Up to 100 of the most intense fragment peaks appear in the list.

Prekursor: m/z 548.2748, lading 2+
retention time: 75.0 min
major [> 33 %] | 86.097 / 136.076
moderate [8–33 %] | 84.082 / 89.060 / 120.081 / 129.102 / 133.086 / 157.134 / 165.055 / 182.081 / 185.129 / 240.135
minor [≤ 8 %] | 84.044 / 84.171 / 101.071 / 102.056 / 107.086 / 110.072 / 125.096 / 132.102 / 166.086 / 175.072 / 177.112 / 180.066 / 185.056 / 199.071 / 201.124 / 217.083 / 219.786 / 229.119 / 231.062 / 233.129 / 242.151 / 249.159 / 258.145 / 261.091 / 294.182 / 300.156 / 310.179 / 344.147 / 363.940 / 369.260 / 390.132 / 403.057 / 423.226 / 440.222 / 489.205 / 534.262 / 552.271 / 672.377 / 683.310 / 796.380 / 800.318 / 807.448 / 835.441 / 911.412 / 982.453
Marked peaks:
166.086	y1 +F
294.182	y2 +K
423.226	y3 +E
552.271	y4 +E
683.310	y5 +M
796.380	y6 +L
911.412	y7 +D
982.453	y8 +A
185.129	b2 +IA
300.156	b3 +D
534.262	y4-H2O
157.134	a2
201.124	int DL-CO
229.119	int DL
240.135	int EK-H2O
258.145	int EK
261.091	int ME
390.132	int MEE
489.205	int DLME
84.044	E-H2O immonium
84.082	K-NH3 immonium
86.097	L/I immonium
102.056	E immonium
120.081	F immonium
Ranking:
1. IADLMEEKF	99%
Mods: none
Elemental formula: C49H78N10O16S
Backbone bonds with an ion: 8 of 8
Neutral mass: 1094.535 Da
Order not shown by the fragments: none

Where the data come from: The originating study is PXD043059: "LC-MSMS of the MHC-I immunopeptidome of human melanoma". Sample organism: Homo sapiens. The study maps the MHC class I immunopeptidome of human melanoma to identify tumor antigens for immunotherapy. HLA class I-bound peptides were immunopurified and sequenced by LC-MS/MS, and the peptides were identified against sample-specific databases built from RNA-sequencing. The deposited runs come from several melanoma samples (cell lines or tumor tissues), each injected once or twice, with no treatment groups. Conditions of this sample: extract: MHC class I immunoprecipitated peptides. No protease digestion was performed before the peptides were measured. Tandem mass spectra were obtained on orbitrap.